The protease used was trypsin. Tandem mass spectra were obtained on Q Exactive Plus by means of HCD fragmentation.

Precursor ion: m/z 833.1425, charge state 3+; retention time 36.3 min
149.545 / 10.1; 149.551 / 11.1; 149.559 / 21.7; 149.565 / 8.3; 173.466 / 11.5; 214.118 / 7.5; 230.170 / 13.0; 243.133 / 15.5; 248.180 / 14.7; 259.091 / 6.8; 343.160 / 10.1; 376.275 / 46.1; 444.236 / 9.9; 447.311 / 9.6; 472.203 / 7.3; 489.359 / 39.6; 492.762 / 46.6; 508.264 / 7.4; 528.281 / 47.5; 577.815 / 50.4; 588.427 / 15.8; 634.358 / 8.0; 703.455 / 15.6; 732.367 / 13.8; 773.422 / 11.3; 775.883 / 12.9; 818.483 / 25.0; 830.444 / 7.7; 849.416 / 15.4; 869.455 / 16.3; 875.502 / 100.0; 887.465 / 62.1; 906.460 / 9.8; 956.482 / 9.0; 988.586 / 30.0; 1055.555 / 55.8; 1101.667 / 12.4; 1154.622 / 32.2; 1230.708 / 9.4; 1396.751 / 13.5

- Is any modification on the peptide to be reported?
  The answer is yes: a TMT 6/10/11-plex tag on the N-terminus and a TMT 6/10/11-plex tag on K20.

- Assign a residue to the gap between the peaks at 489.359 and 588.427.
  The gap amounts to 99.068; the matching residue is valine (V) at residue mass 99.068.

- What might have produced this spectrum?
  (tmt)-SVLEDGGPAVLEILGDDVLK(tmt)
ID confidence: confident

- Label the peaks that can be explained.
  230.170 tag ion, 243.133 int. LE, 376.275 y1, 489.359 y2, 588.427 y3, 703.455 y4, 773.422 b5, 818.483 y5, 830.444 b6, 869.455 b7-H2O, 875.502 y6, 887.465 b7, 988.586 y7, 1055.555 b9, 1101.667 y8, 1154.622 b10, 1230.708 y9, 1396.751 b12